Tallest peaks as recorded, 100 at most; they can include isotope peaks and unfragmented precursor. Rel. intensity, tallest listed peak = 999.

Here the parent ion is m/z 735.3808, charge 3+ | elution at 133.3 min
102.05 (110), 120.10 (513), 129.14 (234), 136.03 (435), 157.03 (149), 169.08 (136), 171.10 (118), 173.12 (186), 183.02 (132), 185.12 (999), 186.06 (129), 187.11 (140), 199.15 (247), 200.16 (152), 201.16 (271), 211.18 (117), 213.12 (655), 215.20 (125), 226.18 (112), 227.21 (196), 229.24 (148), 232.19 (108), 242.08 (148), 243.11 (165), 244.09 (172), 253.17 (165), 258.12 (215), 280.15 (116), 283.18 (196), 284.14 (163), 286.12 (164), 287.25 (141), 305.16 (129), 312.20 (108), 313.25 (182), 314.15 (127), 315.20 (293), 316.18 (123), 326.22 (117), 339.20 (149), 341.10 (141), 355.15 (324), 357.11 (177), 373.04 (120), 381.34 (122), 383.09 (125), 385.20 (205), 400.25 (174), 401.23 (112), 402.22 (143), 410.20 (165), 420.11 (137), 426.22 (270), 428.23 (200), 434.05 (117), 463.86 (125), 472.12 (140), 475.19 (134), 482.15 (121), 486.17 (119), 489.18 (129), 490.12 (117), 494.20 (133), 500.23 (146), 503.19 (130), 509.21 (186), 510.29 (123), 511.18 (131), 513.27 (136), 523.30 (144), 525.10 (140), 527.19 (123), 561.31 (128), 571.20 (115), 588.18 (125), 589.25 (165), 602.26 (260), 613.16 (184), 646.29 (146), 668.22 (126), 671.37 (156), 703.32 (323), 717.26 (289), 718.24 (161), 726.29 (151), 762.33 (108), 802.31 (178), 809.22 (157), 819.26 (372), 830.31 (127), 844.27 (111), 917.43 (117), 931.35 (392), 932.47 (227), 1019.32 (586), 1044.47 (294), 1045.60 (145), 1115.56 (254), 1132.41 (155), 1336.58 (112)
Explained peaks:
y3+ +HTK	385.20
y4+ +D	500.23
y6+ +FD	762.33
y7+ +G	819.26
y9+ +SL	1019.32
y10+ +I	1132.41
y12+ +GF	1336.58
y13++ +D	726.29
b2+ +IV	213.12
b3+ +L	326.22
b4+ +G	383.09
y4-H2O+	482.15
y7-NH3+	802.31
a2+	185.12
a4+	355.15
imm(F)	120.10
ID: IVLGGEALDGFISLGFDDHTK
Estimated confidence: 99%
Modifications: none; Formula: C100H154N24O32; Monoisotopic mass: 2203.1161 Da; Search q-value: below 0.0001; Neutral mass: 2203.121 Da

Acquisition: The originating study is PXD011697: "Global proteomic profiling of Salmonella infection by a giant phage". Origin (species): Salmonella phage SPN3US. The sample: material: cells; medium: M9CA medium with glucose. The digestion used trypsin. Acquired on Orbitrap Fusion Lumos. Fragments were measured at unit resolution, so match them within 0.5 m/z.